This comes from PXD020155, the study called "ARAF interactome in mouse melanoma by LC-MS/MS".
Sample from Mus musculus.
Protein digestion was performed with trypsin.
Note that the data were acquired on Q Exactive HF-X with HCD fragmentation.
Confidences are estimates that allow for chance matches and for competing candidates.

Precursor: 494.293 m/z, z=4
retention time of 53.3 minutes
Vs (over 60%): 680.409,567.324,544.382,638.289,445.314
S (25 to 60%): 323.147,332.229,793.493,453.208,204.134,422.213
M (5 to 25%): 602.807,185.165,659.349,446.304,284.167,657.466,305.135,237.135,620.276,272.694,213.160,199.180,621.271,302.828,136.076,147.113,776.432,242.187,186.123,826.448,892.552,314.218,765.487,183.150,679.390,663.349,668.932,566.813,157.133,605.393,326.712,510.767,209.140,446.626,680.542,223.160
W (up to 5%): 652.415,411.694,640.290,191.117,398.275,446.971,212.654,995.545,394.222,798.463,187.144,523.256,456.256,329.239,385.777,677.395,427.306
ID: NAHVTDPRVVDLLVIKGK, probability 99%
Modified residues: none; Intensity explained: 75%; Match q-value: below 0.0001; Protein: NADH dehydrogenase [ubiquinone] 1 alpha subcomplex subunit 6 (Ndufa6, Q9CQZ5); Taxon: Mus musculus
Interpreted peaks:
y1: 147.113
internal-LV-CO: 185.165
y2-H2O: 186.123
y2: 204.134
internal-HV-CO: 209.140
internal-LV: 213.160
y4²⁺: 223.160
internal-HV: 237.135
internal-IK: 242.187
y5²⁺: 272.694
b3-H2O: 305.135
y3-H2O: 314.218
b3: 323.147
y6²⁺: 329.239
y3: 332.229
y7²⁺: 385.777
a4: 394.222
internal-VIKG: 398.275
b4: 422.213
y4: 445.314
internal-HVTD: 453.208
y5: 544.382
internal-PRVVD: 567.324
b11²⁺: 602.807
b6-H2O: 620.276
b6: 638.289
y6: 657.466
b12²⁺: 659.349
y12²⁺: 668.932
internal-PRVVDL: 680.409